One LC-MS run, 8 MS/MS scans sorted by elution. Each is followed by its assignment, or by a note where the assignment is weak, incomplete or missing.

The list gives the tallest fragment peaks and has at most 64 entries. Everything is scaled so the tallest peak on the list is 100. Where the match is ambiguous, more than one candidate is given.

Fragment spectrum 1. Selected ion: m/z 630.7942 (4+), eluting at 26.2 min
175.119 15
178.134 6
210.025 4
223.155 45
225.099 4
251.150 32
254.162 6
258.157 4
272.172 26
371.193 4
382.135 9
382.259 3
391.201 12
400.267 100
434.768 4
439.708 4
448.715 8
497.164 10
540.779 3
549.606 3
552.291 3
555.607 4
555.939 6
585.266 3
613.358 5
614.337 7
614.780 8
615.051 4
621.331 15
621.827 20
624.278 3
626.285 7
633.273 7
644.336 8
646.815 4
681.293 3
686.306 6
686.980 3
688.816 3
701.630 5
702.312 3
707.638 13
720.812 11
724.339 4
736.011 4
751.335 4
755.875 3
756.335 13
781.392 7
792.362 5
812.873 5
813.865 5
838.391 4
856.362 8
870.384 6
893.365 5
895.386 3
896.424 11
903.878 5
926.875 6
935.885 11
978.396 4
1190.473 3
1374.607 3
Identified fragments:
| m/z | ion |
|---|---|
| 400.267 | y3 |
| 644.336 | y5 |
| 781.392 | y6 |
| 391.201 | y6²⁺ |
| 896.424 | y7 |
| 448.715 | y7²⁺ |
| 540.779 | y9²⁺ |
| 646.815 | y11²⁺ |
| 555.607 | y14³⁺ |
| 251.150 | b2 |
| 856.362 | b9 |
| 720.812 | b14²⁺ |
| 756.335 | b15²⁺ |
| 812.873 | b16²⁺ |
| 870.384 | b17²⁺ |
| 626.285 | b18³⁺ |
| 707.638 | b20³⁺ |
| 382.259 | y3-H2O |
| 439.708 | y7-H2O²⁺ |
| 792.362 | b9-CH4SO |
| 223.155 | a2 |
| 254.162 | internal-PR |
| 258.157 | internal-TR |
| 382.135 | internal-DHE |
| 497.164 | internal-DHED |
| 555.939 | y14³⁺+i |
First choice: HIGTGGM(ox)ADTRDPDALDHEDPRK - very likely

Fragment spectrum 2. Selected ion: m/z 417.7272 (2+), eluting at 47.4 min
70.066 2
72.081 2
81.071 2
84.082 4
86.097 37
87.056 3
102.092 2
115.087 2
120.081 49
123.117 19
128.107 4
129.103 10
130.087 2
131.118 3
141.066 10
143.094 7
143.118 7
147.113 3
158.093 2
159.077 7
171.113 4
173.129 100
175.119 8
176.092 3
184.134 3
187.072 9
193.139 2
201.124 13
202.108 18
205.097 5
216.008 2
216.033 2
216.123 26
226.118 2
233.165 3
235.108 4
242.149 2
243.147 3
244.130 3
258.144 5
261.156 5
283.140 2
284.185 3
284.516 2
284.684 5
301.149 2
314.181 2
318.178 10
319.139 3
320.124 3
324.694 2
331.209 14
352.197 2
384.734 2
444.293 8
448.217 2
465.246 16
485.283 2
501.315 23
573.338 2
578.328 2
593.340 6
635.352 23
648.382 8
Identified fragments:
| m/z | ion |
|---|---|
| 175.119 | y1 |
| 331.209 | y3 |
| 444.293 | y4 |
| 501.315 | y5 |
| 648.382 | y6 |
| 324.694 | y6²⁺ |
| 187.072 | b2 |
| 158.093 | y1-NH3 |
| 314.181 | y3-NH3 |
| 159.077 | a2 |
| 320.124 | internal-DFG |
| 72.081 | imm(V) |
| 86.097 | imm(L/I) |
| 120.081 | imm(F) |
First choice: ADFGIGVR - likely
Probable co-eluting peptide: SIGIFGNK [z=2] - y1 147.113, b2 201.124, b3 258.144, y2 261.156, y3 318.178, y4 465.246, y5 578.328, y6 635.352

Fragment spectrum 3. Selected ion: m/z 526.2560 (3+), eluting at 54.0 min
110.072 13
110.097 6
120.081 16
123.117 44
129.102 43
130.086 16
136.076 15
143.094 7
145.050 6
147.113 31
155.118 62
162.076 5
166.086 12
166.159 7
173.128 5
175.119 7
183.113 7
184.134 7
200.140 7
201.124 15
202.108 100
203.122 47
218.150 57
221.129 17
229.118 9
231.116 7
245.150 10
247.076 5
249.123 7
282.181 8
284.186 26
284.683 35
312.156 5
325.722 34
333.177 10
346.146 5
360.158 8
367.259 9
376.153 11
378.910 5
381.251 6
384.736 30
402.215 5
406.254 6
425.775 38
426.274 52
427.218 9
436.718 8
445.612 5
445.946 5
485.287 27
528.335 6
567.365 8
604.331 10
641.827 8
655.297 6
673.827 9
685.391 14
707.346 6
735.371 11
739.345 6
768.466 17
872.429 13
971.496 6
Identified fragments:
| m/z | ion |
|---|---|
| 147.113 | y1 |
| 218.150 | y2 |
| 333.177 | y3 |
| 604.331 | y6 |
| 735.371 | y7 |
| 872.429 | y8 |
| 436.718 | y8²⁺ |
| 971.496 | y9 |
| 673.827 | y12²⁺ |
| 739.345 | y13²⁺ |
| 231.116 | b2 |
| 346.146 | b3 |
| 129.102 | y1-H2O |
| 130.086 | y1-NH3 |
| 200.140 | y2-H2O |
| 201.124 | y2-NH3 |
| 641.827 | y12-CH4SO²⁺ |
| 707.346 | y13-CH4SO²⁺ |
| 203.122 | a2 |
| 360.158 | internal-MDL |
| 376.153 | internal-DLM(ox) |
| 110.072 | imm(H) |
First choice: VMDLM(ox)VHMATVDAK - near certain

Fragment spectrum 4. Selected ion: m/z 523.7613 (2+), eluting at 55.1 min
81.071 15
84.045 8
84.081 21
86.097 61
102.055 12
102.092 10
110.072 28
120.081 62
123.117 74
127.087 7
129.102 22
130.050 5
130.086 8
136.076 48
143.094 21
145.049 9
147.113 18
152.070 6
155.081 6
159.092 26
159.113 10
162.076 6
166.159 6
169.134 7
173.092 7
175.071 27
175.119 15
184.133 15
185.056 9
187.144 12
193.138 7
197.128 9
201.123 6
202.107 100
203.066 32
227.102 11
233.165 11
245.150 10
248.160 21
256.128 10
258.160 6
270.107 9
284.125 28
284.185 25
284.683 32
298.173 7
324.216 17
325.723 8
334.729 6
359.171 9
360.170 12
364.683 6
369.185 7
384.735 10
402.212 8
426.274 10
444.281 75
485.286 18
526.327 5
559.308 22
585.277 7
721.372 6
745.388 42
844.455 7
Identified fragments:
| m/z | ion |
|---|---|
| 147.113 | y1 |
| 248.160 | y2 |
| 444.281 | y4 |
| 559.308 | y5 |
| 745.388 | y6 |
| 844.455 | y7 |
| 203.066 | b2 |
| 129.102 | y1-H2O |
| 130.086 | y1-NH3 |
| 426.274 | y4-H2O |
| 364.683 | y6-NH3²⁺ |
| 185.056 | b2-H2O |
| 284.125 | b3-H2O |
| 175.071 | a2 |
| 298.173 | internal-PVT |
| 84.081 | imm(K-NH3) |
| 159.092 | imm(W) |
First choice: DSVWDPVTK - near certain

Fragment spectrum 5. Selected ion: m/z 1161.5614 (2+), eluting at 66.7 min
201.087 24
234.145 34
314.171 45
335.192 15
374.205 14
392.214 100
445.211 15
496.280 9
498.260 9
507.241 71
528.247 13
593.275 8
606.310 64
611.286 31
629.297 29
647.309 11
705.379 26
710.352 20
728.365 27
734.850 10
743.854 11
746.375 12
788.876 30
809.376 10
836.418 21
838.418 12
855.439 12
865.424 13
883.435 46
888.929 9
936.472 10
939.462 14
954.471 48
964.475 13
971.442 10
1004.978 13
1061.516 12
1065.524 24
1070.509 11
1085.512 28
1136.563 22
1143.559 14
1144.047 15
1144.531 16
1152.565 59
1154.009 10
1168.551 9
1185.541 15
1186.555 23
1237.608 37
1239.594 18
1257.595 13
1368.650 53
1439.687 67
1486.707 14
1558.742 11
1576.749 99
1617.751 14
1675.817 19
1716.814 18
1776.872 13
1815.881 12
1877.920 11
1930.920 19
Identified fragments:
| m/z | ion |
|---|---|
| 234.145 | y2 |
| 335.192 | y3 |
| 392.214 | y4 |
| 507.241 | y5 |
| 606.310 | y6 |
| 705.379 | y7 |
| 836.418 | y8 |
| 964.475 | y9 |
| 1065.524 | y10 |
| 1136.563 | y11 |
| 1237.608 | y12 |
| 1368.650 | y13 |
| 1439.687 | y14 |
| 1576.749 | y15 |
| 788.876 | y15²⁺ |
| 1675.817 | y16 |
| 838.418 | y16²⁺ |
| 1776.872 | y17 |
| 888.929 | y17²⁺ |
| 1877.920 | y18 |
| 939.462 | y18²⁺ |
| 1004.978 | y19²⁺ |
| 1061.516 | y20²⁺ |
| 201.087 | b2 |
| 314.171 | b3 |
| 445.211 | b4 |
| 647.309 | b6 |
| 746.375 | b7 |
| 883.435 | b8 |
| 954.471 | b9 |
| 1085.512 | b10 |
| 1186.555 | b11 |
| 1257.595 | b12 |
| 629.297 | b12²⁺ |
| 1486.707 | b14 |
| 743.854 | b14²⁺ |
| 1617.751 | b15 |
| 809.376 | b15²⁺ |
| 1716.814 | b16 |
| 1815.881 | b17 |
| 1930.920 | b18 |
| 374.205 | y4-H2O |
| 1558.742 | y15-H2O |
| 528.247 | b5-H2O |
| 728.365 | b7-H2O |
| 865.424 | b8-H2O |
| 1168.551 | b11-H2O |
| 1239.594 | b12-H2O |
| 734.850 | b14-H2O²⁺ |
| 855.439 | a8 |
| 1152.565 | prec-H2O²⁺ |
First choice: EALMTTVHAMTATQMVVDGTSK - near certain

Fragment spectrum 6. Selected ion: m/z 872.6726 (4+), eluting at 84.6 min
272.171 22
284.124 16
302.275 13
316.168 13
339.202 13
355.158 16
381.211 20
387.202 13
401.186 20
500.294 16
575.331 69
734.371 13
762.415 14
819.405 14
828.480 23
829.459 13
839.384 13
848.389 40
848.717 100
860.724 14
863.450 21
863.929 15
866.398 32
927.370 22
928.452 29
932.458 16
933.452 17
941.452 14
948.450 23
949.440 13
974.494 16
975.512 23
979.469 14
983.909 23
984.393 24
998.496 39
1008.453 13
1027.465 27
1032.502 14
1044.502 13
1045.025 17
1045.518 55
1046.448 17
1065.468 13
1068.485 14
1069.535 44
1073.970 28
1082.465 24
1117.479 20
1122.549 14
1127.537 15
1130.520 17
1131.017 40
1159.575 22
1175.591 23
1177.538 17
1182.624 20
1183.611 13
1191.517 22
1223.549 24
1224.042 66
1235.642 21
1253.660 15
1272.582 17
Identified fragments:
| m/z | ion |
|---|---|
| 272.171 | y2 |
| 948.450 | y8 |
| 1175.591 | y10 |
| 575.331 | b6 |
| 828.480 | b9 |
| 975.512 | b10 |
| 1235.642 | b12 |
| 1044.502 | y9-NH3 |
First choice: HVPAAVPGVM(ox)FLSGGMSEEEASINLNLM(ox)NSTPR - toss-up or HVPAAVPGVM(ox)FLSGGM(ox)SEEEASINLNLMNSTPR - long shot
The fragments leave the site open.

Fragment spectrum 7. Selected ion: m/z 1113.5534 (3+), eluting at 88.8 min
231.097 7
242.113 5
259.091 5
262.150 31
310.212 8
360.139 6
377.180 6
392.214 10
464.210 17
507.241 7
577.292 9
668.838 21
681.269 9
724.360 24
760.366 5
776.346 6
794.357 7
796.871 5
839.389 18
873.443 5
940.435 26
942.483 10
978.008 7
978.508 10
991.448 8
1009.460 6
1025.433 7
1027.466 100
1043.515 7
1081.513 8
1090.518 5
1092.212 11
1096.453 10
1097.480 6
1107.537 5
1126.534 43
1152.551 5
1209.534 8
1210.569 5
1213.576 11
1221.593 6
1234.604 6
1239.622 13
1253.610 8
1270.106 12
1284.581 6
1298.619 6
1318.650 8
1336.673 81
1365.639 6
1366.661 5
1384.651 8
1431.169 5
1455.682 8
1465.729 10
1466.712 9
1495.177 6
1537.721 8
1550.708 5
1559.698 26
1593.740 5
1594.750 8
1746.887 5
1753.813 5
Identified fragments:
| m/z | ion |
|---|---|
| 392.214 | y4 |
| 507.241 | y5 |
| 1081.513 | y10 |
| 1152.551 | y11 |
| 1253.610 | y12 |
| 1384.651 | y13 |
| 1455.682 | y14 |
| 796.871 | y15²⁺ |
| 1318.650 | y25²⁺ |
| 760.366 | b7 |
| 873.443 | b8 |
| 1746.887 | b16 |
| 942.483 | b17²⁺ |
| 978.008 | b18²⁺ |
| 1043.515 | b19²⁺ |
| 1366.661 | y13-H2O |
| 1465.729 | b27-NH3²⁺ |
| 1092.212 | prec-CH4SO³⁺ |
| 1107.537 | prec-H2O³⁺ |
| 978.508 | b18²⁺+i |
First choice: VINDNFGIKEALMTTVHAMTATQM(ox)VVDGTSK - very likely

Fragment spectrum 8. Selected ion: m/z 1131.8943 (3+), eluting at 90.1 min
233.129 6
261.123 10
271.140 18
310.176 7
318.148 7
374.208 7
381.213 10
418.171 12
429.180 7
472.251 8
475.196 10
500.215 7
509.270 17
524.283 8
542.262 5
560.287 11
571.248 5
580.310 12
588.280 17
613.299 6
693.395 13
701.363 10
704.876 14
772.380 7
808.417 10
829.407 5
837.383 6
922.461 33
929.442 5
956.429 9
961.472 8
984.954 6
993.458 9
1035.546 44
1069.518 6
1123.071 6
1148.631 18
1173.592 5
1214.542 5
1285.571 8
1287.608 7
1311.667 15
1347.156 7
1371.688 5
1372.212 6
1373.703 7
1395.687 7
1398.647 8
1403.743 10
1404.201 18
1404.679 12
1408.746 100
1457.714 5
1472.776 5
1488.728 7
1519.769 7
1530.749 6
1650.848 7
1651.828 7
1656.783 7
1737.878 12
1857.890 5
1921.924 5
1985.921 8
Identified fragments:
| m/z | ion |
|---|---|
| 310.176 | y2 |
| 381.213 | y3 |
| 509.270 | y5 |
| 580.310 | y6 |
| 693.395 | y7 |
| 808.417 | y8 |
| 922.461 | y9 |
| 1035.546 | y10 |
| 1148.631 | y11 |
| 1408.746 | y13 |
| 704.876 | y13²⁺ |
| 1650.848 | y15 |
| 1737.878 | y16 |
| 1123.071 | y20²⁺ |
| 1347.156 | y24²⁺ |
| 271.140 | b3 |
| 418.171 | b4 |
| 475.196 | b5 |
| 588.280 | b6 |
| 701.363 | b7 |
| 1656.783 | b15 |
| 929.442 | b17²⁺ |
| 1985.921 | b18 |
| 993.458 | b18²⁺ |
| 1519.769 | y14-NH3 |
| 524.283 | b6-CH4SO |
| 571.248 | b6-NH3 |
| 1921.924 | b18-CH4SO |
| 984.954 | b18-NH3²⁺ |
| 560.287 | a6 |
| 233.129 | internal-PY-CO |
| 261.123 | internal-PY |
| 318.148 | internal-M(ox)GI |
| 374.208 | internal-PYI |
First choice: AAQM(ox)GILAM(ox)MVHEQLSNQPYIINDLAGAAYK - toss-up or AAQM(ox)GILAMM(ox)VHEQLSNQPYIINDLAGAAYK - toss-up
The fragments leave the site open.

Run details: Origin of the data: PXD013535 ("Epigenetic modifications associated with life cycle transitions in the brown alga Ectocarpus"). The sample was prepared from Ectocarpus siliculosus. Sample conditions: strain: Ec32; material: histones from isolated nuclei; extract: acid-extracted histones, SDS-PAGE gel band, protease digest. The digesting enzyme was trypsin. Tandem mass spectra were obtained on Q Exactive HF-X by means of HCD fragmentation.